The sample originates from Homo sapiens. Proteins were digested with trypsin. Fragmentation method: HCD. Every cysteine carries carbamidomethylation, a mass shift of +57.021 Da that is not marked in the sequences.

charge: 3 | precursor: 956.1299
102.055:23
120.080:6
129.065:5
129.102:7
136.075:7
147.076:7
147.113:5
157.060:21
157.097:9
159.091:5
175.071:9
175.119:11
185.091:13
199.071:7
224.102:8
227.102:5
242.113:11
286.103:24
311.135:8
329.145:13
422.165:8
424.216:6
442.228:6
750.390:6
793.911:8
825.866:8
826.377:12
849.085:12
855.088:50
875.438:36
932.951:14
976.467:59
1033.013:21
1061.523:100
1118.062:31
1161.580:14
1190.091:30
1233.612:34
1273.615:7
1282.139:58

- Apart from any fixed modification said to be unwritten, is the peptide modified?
  Nope.

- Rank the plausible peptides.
  SSEPSGSLGLSDYSGLQEELQELRER
Certainty: high

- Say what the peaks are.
  102.055 -> imm E, 136.075 -> imm Y, 147.076 -> a2, 157.060 -> b2-18, 157.097 -> internal-PS-28, 175.071 -> b2, 175.119 -> y1, 185.091 -> internal-PS, 224.102 -> internal-PSG-18, 227.102 -> internal-EP, 242.113 -> internal-PSG, 286.103 -> b3-18, 329.145 -> internal-PSGS, 442.228 -> internal-PSGSL, 750.390 -> y12^2, 793.911 -> y13^2, 855.088 -> y23^3, 875.438 -> y14^2, 932.951 -> y15^2, 976.467 -> y16^2, 1033.013 -> y17^2, 1061.523 -> y18^2, 1118.062 -> y19^2, 1161.580 -> y20^2, 1190.091 -> y21^2, 1233.612 -> y22^2, 1282.139 -> y23^2